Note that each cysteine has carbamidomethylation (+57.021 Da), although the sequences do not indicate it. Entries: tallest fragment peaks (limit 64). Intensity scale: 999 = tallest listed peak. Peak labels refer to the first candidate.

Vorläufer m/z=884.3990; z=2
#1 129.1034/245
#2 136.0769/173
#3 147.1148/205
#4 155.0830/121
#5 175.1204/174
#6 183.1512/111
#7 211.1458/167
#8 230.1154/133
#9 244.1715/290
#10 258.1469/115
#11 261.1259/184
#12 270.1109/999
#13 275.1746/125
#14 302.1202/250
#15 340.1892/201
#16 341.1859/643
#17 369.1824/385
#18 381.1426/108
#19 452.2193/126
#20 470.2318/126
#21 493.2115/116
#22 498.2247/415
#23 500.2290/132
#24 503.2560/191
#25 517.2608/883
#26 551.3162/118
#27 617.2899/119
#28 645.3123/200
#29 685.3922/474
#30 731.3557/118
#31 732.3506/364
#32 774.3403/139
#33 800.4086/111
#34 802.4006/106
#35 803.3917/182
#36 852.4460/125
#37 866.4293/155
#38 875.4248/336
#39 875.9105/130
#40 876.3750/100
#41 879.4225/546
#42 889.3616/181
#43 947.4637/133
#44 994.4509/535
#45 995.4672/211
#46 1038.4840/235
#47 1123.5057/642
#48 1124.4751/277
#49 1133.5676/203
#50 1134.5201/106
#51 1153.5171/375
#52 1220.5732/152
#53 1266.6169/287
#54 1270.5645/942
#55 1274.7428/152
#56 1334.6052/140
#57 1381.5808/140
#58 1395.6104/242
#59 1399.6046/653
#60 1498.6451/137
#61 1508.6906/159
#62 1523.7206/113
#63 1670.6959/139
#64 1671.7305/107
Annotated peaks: 270.1109 = b3; 1270.5645 = y10; 517.2608 = y4; 1399.6046 = y11; 341.1859 = a4; 1123.5057 = y9; 879.4225 = y7; 994.4509 = y8; 498.2247 = b5; 369.1824 = b4; 732.3506 = y6; 645.3123 = y5; 889.3616 = b8; 175.1204 = y1; 1381.5808 = y11-H2O; 774.3403 = b7; 500.2290 = y4-NH3; 470.2318 = a5; 155.0830 = b2
Leading candidate: PGDVEFEDFSQPMNR
ID confidence: 99%
Mods: none; Matched intensity: 51%; Backbone bonds with an ion: 11 of 14; Precursor neutral mass: 1766.783 Da; Order not shown by the fragments: P1-G2, P12-N14

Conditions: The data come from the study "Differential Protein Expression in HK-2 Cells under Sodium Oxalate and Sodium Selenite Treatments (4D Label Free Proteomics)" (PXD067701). The sample originates from Homo sapiens. The sample: strain: HK-2; material: cells; treatment: sodium oxalate. Digestion was done with trypsin. Instrument: Q Exactive; fragmentation: HCD.